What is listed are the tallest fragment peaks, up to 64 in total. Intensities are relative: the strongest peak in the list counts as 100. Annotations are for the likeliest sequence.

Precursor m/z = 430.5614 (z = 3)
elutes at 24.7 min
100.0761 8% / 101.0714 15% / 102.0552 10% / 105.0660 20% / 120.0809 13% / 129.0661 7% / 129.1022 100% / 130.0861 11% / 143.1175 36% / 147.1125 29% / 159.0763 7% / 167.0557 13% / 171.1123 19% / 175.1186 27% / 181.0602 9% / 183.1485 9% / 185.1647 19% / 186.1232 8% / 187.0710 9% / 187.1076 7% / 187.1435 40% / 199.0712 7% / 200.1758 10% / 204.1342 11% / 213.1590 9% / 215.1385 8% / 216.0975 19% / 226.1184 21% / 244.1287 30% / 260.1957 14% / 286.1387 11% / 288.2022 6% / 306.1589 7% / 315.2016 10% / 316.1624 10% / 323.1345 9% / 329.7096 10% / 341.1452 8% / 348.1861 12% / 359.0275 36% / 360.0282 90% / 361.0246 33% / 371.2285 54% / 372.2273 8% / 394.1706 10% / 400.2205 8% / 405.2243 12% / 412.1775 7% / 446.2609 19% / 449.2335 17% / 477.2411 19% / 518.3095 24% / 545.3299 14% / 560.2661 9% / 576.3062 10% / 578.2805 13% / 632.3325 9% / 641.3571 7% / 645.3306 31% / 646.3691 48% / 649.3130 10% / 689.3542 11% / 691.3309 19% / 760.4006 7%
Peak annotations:
* 147.11 = y1 +K
* 204.13 = y2 +G
* 348.19 = y4 +GS
* 449.23 = y5 +T
* 578.28 = y6 +E
* 649.31 = y7 +A
* 186.12 = b2 +GK
* 400.22 = b4 +DV
* 641.36 = b7 +IGA
* 129.10 = y1-H2O
* 130.09 = y1-NH3
* 187.11 = y2-NH3
* 560.27 = y6-H2O
* 102.06 = E immonium
Best hit: GKDVIGAAETGSGK
Probability correct: 0.90
Other contenders: none found
Formula: C53H92N16O21
Theoretical neutral mass: 1288.6623 Da
Intensity explained: 22%
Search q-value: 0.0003
Measured neutral mass: 1288.662 Da

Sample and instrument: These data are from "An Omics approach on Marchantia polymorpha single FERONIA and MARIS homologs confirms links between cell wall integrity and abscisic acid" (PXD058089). The sample analysed here came from Marchantia polymorpha. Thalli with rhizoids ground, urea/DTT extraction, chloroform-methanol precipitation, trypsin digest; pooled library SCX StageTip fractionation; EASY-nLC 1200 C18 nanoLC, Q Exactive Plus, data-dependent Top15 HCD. Conditions of this sample: run type: fraction series; material: thallus with rhizoids; pooled conditions: Tak-1, Tak-2, Mpfer-1, Mpmri-1; extract: strong cation exchange fractionation; fraction: SCX fraction 6. Enzyme: trypsin. The instrument in this experiment was Q Exactive Plus; ions were fragmented by HCD.